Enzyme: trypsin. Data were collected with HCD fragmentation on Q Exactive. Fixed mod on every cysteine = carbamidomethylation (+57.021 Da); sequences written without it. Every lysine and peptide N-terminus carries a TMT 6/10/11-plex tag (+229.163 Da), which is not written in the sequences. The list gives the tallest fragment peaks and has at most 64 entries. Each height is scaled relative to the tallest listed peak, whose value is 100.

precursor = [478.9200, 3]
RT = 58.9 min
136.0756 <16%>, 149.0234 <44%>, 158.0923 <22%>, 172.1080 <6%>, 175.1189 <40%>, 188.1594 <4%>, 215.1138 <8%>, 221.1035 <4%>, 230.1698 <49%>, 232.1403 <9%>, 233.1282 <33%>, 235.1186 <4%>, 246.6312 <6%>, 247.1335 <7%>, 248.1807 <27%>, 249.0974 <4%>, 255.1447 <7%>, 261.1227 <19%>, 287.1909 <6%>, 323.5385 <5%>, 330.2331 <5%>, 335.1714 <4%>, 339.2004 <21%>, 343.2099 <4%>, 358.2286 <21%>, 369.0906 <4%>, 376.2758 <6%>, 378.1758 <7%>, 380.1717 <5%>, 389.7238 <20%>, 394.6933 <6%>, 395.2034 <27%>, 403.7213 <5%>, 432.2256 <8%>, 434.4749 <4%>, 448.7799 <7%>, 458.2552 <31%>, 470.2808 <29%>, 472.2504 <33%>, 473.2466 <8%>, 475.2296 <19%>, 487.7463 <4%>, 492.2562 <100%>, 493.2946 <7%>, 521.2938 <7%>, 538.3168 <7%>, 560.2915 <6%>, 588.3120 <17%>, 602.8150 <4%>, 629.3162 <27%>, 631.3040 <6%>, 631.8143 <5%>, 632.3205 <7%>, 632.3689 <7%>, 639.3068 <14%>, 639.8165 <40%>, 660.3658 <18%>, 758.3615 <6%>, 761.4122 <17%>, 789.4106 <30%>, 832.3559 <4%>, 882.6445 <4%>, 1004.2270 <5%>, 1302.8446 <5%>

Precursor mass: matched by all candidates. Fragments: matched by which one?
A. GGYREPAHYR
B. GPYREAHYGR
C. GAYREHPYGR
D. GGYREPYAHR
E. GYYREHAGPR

C, which is GAYREHPYGR. The matched b and y ions number 2 for A, 4 for B, 13 for C, 2 for D and 2 for E.

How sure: 0.99
Peak labels: 175.1189 [y1+], 232.1403 [y2+], 395.2034 [y3+], 492.2562 [y4+], 246.6312 [y4++], 629.3162 [y5+], 758.3615 [y6+], 287.1909 [b1+], 358.2286 [b2+], 521.2938 [b3+], 339.2004 [b4++], 403.7213 [b5++], 472.2504 [b6++], 158.0923 [y1-NH3+], 215.1138 [y2-NH3+], 378.1758 [y3-NH3+], 475.2296 [y4-NH3+], 660.3658 [b4-NH3+], 789.4106 [b5-NH3+], 330.2331 [a2+], 493.2946 [a3+], 473.2466 [precursor-NH3+++], 233.1282 [int(PY-CO)], 235.1186 [int(HP)], 261.1227 [int(PY)], 136.0756 [Imm-Y], 230.1698 [cleaved tag]